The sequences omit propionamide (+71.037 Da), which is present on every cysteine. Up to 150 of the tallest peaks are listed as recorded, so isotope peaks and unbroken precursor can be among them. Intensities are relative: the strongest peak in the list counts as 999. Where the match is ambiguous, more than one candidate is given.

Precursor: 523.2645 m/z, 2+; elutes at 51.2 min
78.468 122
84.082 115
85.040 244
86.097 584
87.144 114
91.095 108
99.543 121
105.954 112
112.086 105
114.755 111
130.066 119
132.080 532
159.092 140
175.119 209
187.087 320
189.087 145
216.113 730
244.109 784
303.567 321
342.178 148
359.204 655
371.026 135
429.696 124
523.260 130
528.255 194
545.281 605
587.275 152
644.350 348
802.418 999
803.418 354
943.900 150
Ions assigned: 112.086 = imm(R-NH3); 159.092 = imm(W); 175.119 = y1; 216.113 = a2; 244.109 = b2; 342.178 = y3-NH3; 359.204 = y3; 523.260 = precursor²⁺; 528.255 = y4-NH3; 545.281 = y4; 644.350 = y5; 802.418 = y7; 803.418 = y7+i
Sequence: GWGTVWPSR [0.99]
PTMs: none | Formula: C49H68N14O12 | Calculated monoisotopic mass: 1044.5141 Da | Matched intensity: 60% | Observed mass: 1044.514 Da

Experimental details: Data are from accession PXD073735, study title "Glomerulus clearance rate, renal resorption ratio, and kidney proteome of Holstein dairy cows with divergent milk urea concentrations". Sample species: Bos taurus. The sample: strain: German Holstein; material: kidney cortex and medulla; medium: total mixed ration, 15% crude protein. Proteins were digested with trypsin. Instrument used: Q Exactive HF.